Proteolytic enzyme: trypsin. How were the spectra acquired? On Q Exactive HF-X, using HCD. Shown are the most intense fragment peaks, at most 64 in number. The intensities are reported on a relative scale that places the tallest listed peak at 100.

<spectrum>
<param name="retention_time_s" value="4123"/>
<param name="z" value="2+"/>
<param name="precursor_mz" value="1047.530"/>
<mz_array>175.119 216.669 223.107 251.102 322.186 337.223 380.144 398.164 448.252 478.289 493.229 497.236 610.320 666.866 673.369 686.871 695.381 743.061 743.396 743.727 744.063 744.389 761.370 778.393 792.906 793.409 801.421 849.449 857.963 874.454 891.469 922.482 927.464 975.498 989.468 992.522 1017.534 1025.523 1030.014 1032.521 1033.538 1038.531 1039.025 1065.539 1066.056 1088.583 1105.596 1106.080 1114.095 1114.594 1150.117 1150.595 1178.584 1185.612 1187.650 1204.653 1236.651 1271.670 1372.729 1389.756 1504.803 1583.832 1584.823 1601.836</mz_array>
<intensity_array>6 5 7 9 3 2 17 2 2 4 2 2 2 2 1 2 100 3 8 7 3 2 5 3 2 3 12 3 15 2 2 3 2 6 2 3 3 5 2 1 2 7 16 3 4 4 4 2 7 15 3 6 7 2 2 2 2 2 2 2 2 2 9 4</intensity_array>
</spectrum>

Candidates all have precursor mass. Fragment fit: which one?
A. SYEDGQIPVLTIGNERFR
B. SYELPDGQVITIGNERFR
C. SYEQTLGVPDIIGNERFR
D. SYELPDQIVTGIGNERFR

B

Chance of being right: 0.99
Peak identities:
| m/z | ion |
|---|---|
| 175.12 | y1 |
| 322.19 | y2 |
| 478.29 | y3 |
| 778.39 | y6 |
| 891.47 | y7 |
| 992.52 | y8 |
| 1105.60 | y9 |
| 666.87 | y11++ |
| 1389.76 | y12 |
| 695.38 | y12++ |
| 1601.84 | y14 |
| 801.42 | y14++ |
| 857.96 | y15++ |
| 922.48 | y16++ |
| 251.10 | b2 |
| 380.14 | b3 |
| 493.23 | b4 |
| 761.37 | y6-NH3 |
| 874.45 | y7-NH3 |
| 975.50 | y8-NH3 |
| 1088.58 | y9-NH3 |
| 1187.65 | y10-NH3 |
| 1372.73 | y12-NH3 |
| 686.87 | y12-NH3++ |
| 744.39 | y13-NH3++ |
| 1583.83 | y14-H2O |
| 1584.82 | y14-NH3 |
| 792.91 | y14-NH3++ |
| 849.45 | y15-NH3++ |
| 223.11 | a2 |
| 1038.53 | precursor-H2O++ |
| 1039.03 | precursor-NH3++ |
| 398.16 | internal PDGQ |
| 497.24 | internal PDGQV |
| 610.32 | internal PDGQVI |
| 793.41 | y14-NH3++ isotope |